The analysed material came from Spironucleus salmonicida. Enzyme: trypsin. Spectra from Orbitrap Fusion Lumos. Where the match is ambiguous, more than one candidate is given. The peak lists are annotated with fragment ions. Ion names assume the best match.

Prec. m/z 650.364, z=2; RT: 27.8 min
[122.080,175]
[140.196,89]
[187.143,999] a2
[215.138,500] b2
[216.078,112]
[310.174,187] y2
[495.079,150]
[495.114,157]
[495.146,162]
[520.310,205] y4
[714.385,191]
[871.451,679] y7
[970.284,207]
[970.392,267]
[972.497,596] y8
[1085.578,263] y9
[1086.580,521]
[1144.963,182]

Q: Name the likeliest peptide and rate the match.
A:
- TLLTTYSPIYK, 0.99

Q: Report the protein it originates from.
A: Uncharacterized protein (SS50377_13775, V6LNK9), residues 62 to 72.

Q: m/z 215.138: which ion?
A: The ion b2 accounts for m/z 215.138: the first 2 residues (TL), charge 1+.

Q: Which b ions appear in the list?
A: b2.